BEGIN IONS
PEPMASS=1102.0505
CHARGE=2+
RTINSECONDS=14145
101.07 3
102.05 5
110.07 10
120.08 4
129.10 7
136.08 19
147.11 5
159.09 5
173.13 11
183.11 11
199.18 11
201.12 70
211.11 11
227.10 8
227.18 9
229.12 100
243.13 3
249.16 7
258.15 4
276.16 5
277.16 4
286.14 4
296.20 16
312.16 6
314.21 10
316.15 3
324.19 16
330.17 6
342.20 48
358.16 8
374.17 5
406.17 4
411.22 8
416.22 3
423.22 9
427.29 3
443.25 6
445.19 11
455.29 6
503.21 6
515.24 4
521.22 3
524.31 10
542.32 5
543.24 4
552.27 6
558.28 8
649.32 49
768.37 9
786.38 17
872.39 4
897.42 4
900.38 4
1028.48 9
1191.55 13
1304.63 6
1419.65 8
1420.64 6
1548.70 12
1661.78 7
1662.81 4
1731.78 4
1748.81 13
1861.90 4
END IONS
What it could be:
#1 EVLLSIEDIYNQHPEFEK 99%
Modified residues: none; Chemical formula: C100H151N23O33; Theoretical neutral mass: 2202.0845 Da; Error: +0.9 ppm; Precursor neutral mass: 2202.086 Da; Stretches of unproven order: E1-V2, N11-Q12
Annotated peaks: {"immonium Q": 101.07, "a1": 102.05, "immonium H": 110.07, "immonium F": 120.08, "y1-H2O": 129.10, "immonium Y": 136.08, "y1": 147.11, "int(LL-CO)": 199.18, "a2": 201.12, "b2-H2O": 211.11, "int(PE)": 227.10, "int(LL)": 227.18, "b2": 229.12, "int(IE)": 243.13, "int(IY-CO)": 249.16, "y2-H2O": 258.15, "y2": 276.16, "int(IY)": 277.16, "int(SIE-H2O)": 312.16, "a3": 314.21, "b3-H2O": 324.19, "int(SIE)": 330.17, "b3": 342.20, "int(IED)": 358.16, "int(PEF)": 374.17, "int(YNQ)": 406.17, "y3": 423.22, "a4": 427.29, "int(LSIE)": 443.25, "int(SIED)": 445.19, "b4": 455.29, "int(PEFE)": 503.21, "int(EDIY)": 521.22, "b5-H2O": 524.31, "b5": 542.32, "int(YNQH)": 543.24, "y4": 552.27, "y5": 649.32, "y6-H2O": 768.37, "y6": 786.38, "y7-NH3": 897.42, "y8": 1028.48, "y9": 1191.55, "y10": 1304.63, "y11": 1419.65, "y12": 1548.70, "y13": 1661.78, "y14-NH3": 1731.78, "y14": 1748.81, "y15": 1861.90}

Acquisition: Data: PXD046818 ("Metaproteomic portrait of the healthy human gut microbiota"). Sample details: organism: human gut metagenome; material: feces; clinical group: healthy. Digestion enzyme: trypsin. Which instrument and fragmentation? orbitrap and HCD.